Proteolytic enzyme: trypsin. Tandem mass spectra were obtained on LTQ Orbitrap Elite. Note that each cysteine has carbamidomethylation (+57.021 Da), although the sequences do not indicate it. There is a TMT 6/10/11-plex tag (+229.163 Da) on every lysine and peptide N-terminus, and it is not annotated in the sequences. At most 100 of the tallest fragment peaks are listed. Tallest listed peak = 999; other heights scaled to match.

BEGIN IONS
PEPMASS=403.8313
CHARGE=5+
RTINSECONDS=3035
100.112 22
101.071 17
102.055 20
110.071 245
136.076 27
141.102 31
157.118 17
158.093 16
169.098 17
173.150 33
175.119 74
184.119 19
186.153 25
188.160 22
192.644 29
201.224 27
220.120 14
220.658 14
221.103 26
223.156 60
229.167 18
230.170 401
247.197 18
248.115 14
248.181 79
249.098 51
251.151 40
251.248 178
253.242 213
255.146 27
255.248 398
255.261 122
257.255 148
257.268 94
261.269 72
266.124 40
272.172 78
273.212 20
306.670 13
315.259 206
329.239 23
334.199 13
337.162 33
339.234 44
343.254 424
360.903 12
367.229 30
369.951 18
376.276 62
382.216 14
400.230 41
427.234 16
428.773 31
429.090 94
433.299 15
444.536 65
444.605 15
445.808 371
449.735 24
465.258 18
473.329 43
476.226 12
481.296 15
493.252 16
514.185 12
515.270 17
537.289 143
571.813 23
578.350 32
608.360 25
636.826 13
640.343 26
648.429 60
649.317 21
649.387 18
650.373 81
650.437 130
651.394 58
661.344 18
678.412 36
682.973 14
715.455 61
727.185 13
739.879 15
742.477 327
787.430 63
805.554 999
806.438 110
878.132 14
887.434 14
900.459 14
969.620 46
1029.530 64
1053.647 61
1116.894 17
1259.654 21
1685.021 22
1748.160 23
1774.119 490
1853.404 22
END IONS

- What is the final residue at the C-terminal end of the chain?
  Arginine (R).

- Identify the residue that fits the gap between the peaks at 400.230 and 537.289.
  The gap comes to 137.059. The residue that fits is histidine (H), residue mass 137.059.

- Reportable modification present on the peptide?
  No, there is none to report.

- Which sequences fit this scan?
  LPPAQHINQHIHQPR, confident

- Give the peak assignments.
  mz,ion
101.071,imm(Q)
110.071,imm(H)
158.093,y1-NH3
175.119,y1
230.170,intact tag
255.146,y2-NH3
272.172,y2
315.259,a1
337.162,AQH internal
343.254,b1
382.216,y3-H2O
400.230,y3
427.234,y10^3
449.735,y7-NH3^2
493.252,QHIN internal
515.270,y8^2
537.289,y4
571.813,y9^2
640.343,y10^2
650.373,y5
661.344,PAQHIN internal
787.430,y6
1029.530,y8

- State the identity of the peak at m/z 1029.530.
  m/z 1029.530, ion y8, the last 8 residues (NQHIHQPR), charge 1+.

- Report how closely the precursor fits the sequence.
  Taking 403.8308 as the calculated m/z, the error equals +1.2 ppm.

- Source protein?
  Death-associated protein (A0A3Q2CCU6), residues 90 to 104.

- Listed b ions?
  b1.